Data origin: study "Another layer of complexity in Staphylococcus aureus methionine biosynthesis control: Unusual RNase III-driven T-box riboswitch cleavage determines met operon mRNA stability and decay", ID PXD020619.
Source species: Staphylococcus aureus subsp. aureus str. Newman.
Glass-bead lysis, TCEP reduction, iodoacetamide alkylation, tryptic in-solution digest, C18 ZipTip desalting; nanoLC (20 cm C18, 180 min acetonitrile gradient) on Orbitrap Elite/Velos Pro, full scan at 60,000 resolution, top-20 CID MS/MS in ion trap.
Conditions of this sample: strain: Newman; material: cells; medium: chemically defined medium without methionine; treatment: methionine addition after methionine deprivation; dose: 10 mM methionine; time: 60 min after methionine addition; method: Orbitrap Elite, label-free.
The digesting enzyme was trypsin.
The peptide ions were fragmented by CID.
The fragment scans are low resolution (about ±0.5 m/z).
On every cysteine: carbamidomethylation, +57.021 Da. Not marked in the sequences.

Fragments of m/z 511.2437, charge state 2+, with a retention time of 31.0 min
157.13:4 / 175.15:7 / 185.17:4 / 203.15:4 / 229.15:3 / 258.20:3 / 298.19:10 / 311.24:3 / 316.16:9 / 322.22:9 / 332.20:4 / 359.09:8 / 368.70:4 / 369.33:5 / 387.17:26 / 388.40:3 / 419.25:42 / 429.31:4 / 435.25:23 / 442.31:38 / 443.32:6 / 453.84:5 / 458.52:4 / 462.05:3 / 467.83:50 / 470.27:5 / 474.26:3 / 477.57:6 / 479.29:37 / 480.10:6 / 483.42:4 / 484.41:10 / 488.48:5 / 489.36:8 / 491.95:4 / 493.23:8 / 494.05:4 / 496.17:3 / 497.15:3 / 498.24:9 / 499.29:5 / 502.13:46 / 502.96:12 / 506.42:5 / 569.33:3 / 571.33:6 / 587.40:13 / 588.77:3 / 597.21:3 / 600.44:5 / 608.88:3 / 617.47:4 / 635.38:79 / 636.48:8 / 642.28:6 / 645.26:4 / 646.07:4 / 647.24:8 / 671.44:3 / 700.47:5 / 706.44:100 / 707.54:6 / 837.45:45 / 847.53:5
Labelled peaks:
ion	m/z
y6	706.44
y5	635.38
y8++	467.83
precursor-H2O++	502.13
y7	837.45
y7++	419.25
b4	387.17
y3	435.25
b6	587.40
b3-H2O	298.19
b3	316.16
b5-H2O	498.24
y2	322.22
y5 isotope	636.48
y4-NH3	489.36
y1	175.15
y6 isotope	707.54
b7	700.47
b8	847.53
y4	506.42
b2	185.17
b6-H2O	569.33
Suggested sequence: SPMAEAIM[Oxidation]R - 99%
Modified residues: oxidation on M8; Theoretical neutral mass: 1020.4732 Da; Bonds covered: 8 of 8; Protein match: Low molecular weight protein-tyrosine-phosphatase PtpA (ptpA, A0A0H3K9F2); Location: 15-23; Protein's organism: Staphylococcus aureus; Residues whose order the peaks leave open: none